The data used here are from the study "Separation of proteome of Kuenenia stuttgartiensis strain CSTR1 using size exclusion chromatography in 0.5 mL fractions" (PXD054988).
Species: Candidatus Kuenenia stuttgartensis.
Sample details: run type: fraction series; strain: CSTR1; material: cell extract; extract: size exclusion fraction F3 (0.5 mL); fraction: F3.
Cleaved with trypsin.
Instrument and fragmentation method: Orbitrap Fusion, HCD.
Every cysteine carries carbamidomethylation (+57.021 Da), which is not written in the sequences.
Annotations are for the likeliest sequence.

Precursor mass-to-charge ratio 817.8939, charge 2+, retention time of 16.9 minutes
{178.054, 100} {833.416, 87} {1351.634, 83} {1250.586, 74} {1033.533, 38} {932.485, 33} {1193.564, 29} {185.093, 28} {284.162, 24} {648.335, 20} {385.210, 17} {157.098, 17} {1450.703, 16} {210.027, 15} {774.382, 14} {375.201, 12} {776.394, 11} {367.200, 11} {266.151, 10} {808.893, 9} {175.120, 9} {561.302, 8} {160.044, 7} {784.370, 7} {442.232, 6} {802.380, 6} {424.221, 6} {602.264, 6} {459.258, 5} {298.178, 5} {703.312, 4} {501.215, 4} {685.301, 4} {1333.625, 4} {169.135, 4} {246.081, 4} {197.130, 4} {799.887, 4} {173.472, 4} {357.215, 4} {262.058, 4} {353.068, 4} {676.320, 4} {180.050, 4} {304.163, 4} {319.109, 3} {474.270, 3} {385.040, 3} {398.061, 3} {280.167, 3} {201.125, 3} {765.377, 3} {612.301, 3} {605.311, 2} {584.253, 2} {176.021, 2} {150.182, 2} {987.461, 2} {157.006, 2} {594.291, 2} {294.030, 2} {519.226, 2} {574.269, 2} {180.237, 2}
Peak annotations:
  175.120 y1+
  304.163 y2+
  375.201 y3+
  474.270 y4+
  561.302 y5+
  648.335 y6+
  776.394 y7+
  833.416 y8+
  932.485 y9+
  1033.533 y10+
  1193.564 y11+
  1250.586 y12+
  1351.634 y13+
  676.320 y13++
  1450.703 y14+
  774.382 y15++
  185.093 b2+
  284.162 b3+
  385.210 b4+
  442.232 b5+
  602.264 b6+
  703.312 b7+
  802.380 b8+
  987.461 b10+
  1333.625 y13-H2O+
  765.377 y15-H2O++
  266.151 b3-H2O+
  367.200 b4-H2O+
  424.221 b5-H2O+
  584.253 b6-H2O+
  685.301 b7-H2O+
  784.370 b8-H2O+
  157.098 a2+
  357.215 a4+
  574.269 a6+
  808.893 parent-H2O++
  169.135 int(PV-CO)
  197.130 int(PV)
  201.125 int(VT)
  280.167 int(PVT-H2O)
  298.178 int(PVT)
  319.109 int(TGC)
Candidate sequences:
- SPVTGCTVGQSSVAER, 0.99
Modified residues: only the fixed ones
Chemical formula: C65H111N21O26S
Precursor error: +0.2 ppm
Explained intensity: 78%
Backbone bonds with an ion: 15 of 15
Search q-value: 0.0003
From protein: Ion-translocating oxidoreductase complex subunit B (rnfB, Q1PZD0)
Location: 69-84
Species: Kuenenia stuttgartiensis
Order taken from the database: none